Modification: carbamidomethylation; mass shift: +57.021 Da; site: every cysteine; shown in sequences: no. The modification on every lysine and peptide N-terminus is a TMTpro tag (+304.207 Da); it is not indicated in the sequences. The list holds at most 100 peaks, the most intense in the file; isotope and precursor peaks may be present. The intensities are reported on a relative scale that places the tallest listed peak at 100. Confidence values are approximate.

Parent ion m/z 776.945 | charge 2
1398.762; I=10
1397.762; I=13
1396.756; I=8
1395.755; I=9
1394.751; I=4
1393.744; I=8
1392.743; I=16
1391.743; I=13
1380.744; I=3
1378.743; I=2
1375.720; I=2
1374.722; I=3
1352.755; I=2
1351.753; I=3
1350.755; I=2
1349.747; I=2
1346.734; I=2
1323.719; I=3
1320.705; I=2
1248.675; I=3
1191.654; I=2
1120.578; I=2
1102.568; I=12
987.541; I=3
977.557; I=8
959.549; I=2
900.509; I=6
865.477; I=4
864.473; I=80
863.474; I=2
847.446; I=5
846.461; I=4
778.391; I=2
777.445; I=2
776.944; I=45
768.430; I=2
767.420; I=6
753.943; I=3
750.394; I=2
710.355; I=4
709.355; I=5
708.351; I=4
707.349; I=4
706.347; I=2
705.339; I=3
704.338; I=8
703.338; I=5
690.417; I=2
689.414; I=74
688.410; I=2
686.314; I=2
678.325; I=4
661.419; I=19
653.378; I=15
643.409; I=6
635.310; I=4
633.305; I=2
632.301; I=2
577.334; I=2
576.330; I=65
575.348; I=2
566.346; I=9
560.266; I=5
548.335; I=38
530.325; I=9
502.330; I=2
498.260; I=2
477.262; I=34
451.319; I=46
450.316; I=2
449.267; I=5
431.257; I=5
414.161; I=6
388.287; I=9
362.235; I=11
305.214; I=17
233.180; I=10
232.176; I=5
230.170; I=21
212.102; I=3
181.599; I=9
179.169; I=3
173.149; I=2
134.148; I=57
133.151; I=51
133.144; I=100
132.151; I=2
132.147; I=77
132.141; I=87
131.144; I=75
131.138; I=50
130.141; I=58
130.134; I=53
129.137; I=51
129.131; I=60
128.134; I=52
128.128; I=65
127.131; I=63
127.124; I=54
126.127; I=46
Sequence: GS(+27.99)VLPNSDK
P(correct): 0.90
Modified residues: formylation on S2
Chemical formula: C55[13C]14H115N13[15N]4O22
Calculated monoisotopic mass: 1551.8754 Da
Bonds covered: 8 of 8
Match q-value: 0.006
Protein's organism: Mus musculus
Measured neutral mass: 1551.875 Da
Residues whose order the peaks leave open: none
Labelled peaks: 133.144 -> tag reporter; 132.141 -> tag reporter; 864.473 -> y5; 132.147 -> tag reporter; 131.144 -> tag reporter; 689.414 -> b4; 128.128 -> tag reporter; 576.330 -> b3; 127.131 -> tag reporter; 129.131 -> tag reporter; 130.141 -> tag reporter; 134.148 -> tag reporter; 127.124 -> tag reporter; 130.134 -> tag reporter; 128.134 -> tag reporter; 133.151 -> tag reporter; 129.137 -> tag reporter; 131.138 -> tag reporter; 451.319 -> y1; 126.127 -> tag reporter; 776.944 -> p^2; 548.335 -> a3; 477.262 -> b2; 661.419 -> a4; 305.214 -> tag ion; 653.378 -> y3; 1102.568 -> b8; 362.235 -> b1; 566.346 -> y2; 977.557 -> y6; 414.161 -> internal-PNSD; 900.509 -> b6; 767.420 -> y4; 847.446 -> y5-17; 449.267 -> a2; 846.461 -> y5-18; 865.477 -> y5+i; 212.102 -> internal-PN; 987.541 -> b7; 768.430 -> y4+i; 777.445 -> p^2+i; 577.334 -> b3+i; 959.549 -> y6-18; 132.151 -> tag reporter; 690.417 -> b4+i; 750.394 -> y4-17; 1191.654 -> y8

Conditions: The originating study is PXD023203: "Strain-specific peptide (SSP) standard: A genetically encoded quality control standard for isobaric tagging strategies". This sample is of Mus musculus origin. Sample details: material: liver; mixed channels: liver from 8 mouse strains (129S1/SvImJ, A/J, C57BL/6J, CAST/EiJ, NOD/ShiLtJ, NZO/HlLtJ, PWK/PhJ, WSB/EiJ). Proteins were proteolysed with trypsin. Recorded with HCD fragmentation (instrument: Orbitrap Eclipse).